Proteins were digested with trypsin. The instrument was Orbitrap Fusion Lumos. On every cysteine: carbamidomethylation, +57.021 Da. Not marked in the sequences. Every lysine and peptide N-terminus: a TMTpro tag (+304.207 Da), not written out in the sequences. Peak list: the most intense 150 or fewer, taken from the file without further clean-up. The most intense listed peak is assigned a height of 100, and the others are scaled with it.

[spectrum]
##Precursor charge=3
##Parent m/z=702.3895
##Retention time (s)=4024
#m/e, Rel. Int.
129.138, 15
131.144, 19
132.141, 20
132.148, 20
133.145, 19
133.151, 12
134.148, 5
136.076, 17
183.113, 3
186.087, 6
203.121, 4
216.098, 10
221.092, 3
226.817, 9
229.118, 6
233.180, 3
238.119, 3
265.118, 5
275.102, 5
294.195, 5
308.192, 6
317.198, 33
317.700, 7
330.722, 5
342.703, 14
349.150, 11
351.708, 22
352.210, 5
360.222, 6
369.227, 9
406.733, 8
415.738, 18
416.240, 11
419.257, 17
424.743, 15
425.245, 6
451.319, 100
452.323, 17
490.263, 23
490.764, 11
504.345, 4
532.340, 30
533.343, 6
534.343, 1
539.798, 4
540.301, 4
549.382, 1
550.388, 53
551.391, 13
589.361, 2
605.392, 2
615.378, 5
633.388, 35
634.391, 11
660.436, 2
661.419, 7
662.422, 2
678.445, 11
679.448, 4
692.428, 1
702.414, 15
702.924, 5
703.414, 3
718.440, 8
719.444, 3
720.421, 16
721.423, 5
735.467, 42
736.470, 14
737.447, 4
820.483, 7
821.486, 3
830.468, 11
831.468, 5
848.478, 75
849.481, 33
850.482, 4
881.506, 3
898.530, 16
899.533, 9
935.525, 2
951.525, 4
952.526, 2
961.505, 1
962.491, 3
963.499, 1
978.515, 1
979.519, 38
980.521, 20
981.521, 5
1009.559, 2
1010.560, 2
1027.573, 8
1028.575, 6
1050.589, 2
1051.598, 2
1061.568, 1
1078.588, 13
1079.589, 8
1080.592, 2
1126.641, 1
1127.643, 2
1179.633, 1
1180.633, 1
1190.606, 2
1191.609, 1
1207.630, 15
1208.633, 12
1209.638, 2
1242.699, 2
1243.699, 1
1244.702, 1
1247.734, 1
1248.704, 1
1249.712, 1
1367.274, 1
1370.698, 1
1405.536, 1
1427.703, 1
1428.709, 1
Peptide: NLTSQMVEYGQVK, probability 99%
Formula: C80[13C]14H155N19[15N]4O28S
Monoisotopic mass: 2104.1484 Da
Precursor mass error: -0.8 ppm
Bond coverage: 12 of 12
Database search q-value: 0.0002
Measured neutral mass: 2104.147 Da
Fragment matches:
451.319,y1
848.478,b5
550.388,y2
735.467,y4
979.519,b6
633.388,b3
849.481,b5 isotope
532.340,b2
980.521,b6 isotope
132.148,tag reporter
132.141,tag reporter
133.145,tag reporter
131.144,tag reporter
136.076,Imm-Y
452.323,y1 isotope
419.257,b1
898.530,y5
720.421,b4
1207.630,b8
129.138,tag reporter
736.470,y4 isotope
1078.588,b7
551.391,y2 isotope
133.151,tag reporter
1208.633,b8 isotope
830.468,b5-H2O
678.445,y3
349.150,int(YGQ)
634.391,b3 isotope
216.098,int(SQ)
899.533,y5 isotope
1079.589,b7 isotope
718.440,y4-NH3
1027.573,y6
661.419,y3-NH3
820.483,a5
1028.575,y6 isotope
229.118,int(VE)
186.087,int(GQ)
533.343,b2 isotope
721.423,b4 isotope
831.468,b5-H2O isotope
134.148,tag reporter
615.378,b3-H2O
981.521,b6 2nd isotope
951.525,a6
504.345,a2
850.482,b5 2nd isotope
679.448,y3 isotope
719.444,y4-NH3 isotope
962.491,b6-NH3
221.092,int(YG)
821.486,a5 isotope
881.506,y5-NH3
1209.638,b8 2nd isotope
660.436,y3-H2O
1009.559,y6-H2O
1010.560,y6-H2O isotope
662.422,y3-NH3 isotope
952.526,a6 isotope
1127.643,y7 isotope
1051.598,a7 isotope
1050.589,a7
1080.592,b7 2nd isotope
605.392,a3
1190.606,b8-NH3
692.428,a4
1126.641,y7
1179.633,a8
1061.568,b7-NH3
1427.703,b10
1428.709,b10 isotope
961.505,b6-H2O
963.499,b6-NH3 isotope
534.343,b2 2nd isotope
1191.609,b8-NH3 isotope
1180.633,a8 isotope
1370.698,b9